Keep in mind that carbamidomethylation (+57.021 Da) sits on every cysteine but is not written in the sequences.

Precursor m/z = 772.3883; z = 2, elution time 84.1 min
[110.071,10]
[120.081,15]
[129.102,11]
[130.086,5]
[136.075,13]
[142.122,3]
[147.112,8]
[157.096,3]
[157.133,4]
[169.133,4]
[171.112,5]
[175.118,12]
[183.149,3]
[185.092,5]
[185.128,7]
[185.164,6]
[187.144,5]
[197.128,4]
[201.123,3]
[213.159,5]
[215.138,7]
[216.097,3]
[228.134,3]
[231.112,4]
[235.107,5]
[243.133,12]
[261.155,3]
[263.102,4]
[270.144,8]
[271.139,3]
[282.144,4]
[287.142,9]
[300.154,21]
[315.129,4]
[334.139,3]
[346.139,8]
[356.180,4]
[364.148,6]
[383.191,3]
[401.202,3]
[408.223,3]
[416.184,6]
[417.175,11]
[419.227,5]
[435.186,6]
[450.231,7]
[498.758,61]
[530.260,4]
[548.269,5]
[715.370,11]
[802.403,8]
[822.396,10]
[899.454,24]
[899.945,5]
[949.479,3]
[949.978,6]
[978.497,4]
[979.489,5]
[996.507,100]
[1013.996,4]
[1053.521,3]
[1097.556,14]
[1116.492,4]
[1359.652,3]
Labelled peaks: y1 +R = 175.118, y6 = 715.370, y7 +S = 802.403, y8 +P = 899.454, y8^2 = 450.231, y9 +P = 996.507, y9^2 = 498.758, y10 +T = 1097.556, y12 +DF = 1359.652, b2 +IA = 185.128, b3 +D = 300.154, b5 +FT = 548.269, y9-H2O = 978.497, y9-NH3 = 979.489, b3-H2O = 282.144, b5-H2O = 530.260, a2 = 157.133, internal PS-CO = 157.096, internal PS = 185.092, internal SQ = 216.097, internal DF-CO = 235.107, internal DF = 263.102, internal ADF = 334.139, internal DFT-H2O = 346.139, internal DFT = 364.148, internal TPPS = 383.191, internal ADFT = 435.186, immonium F = 120.081
Peptide call: IADFTPPSPSQIDR (near certain, 99%)
Mods: none
Calculated monoisotopic mass: 1542.7678 Da
Error: -3.7 ppm
Intensity explained: 64%
Cleavages seen: 8 of 13
Organism: Sparus aurata
Neutral mass: 1542.762 Da
Residues whose order the peaks leave open: I1-A2, P9-D13

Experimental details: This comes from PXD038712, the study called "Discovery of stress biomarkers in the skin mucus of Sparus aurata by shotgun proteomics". The sample derives from Sparus aurata. Proteolysis was carried out with trypsin. Measured on Q Exactive.